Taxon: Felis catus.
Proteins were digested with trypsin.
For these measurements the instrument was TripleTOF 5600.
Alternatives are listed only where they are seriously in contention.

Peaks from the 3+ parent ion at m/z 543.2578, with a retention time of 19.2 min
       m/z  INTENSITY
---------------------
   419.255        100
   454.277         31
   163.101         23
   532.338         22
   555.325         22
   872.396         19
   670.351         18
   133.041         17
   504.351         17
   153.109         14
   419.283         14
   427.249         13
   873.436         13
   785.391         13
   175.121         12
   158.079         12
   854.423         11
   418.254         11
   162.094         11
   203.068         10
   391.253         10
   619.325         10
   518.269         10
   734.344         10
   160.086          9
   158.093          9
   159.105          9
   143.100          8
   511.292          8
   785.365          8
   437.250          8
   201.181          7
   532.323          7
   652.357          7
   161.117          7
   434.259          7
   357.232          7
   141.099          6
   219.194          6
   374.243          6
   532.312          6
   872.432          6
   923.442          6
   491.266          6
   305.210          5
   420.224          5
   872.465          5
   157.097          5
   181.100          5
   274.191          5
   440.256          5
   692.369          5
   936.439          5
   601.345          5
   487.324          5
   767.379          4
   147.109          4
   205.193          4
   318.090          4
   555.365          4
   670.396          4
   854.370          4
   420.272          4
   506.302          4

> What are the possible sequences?
[+304.2054]-NLC[+57.0215]SDDTPM[+15.9949]VR
ID confidence: 99%
Alternative assignments: n/a

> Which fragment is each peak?
133.041 (Imm-C(cam)), 158.093 (y1-NH3), 175.121 (y1), 274.191 (y2), 305.210 (whole tag), 318.090 (int SDD), 419.255 (b1), 454.277 (y4-CH4SO), 504.351 (a2), 518.269 (y4), 532.338 (b2), 555.325 (y5-CH4SO), 619.325 (y5), 670.351 (y6-CH4SO), 692.369 (b3), 734.344 (y6)

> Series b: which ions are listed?
b1, b2 and b3.

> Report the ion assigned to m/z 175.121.
The peak at m/z 175.121 comes from y1, that is, the last residue (R), charge 1+.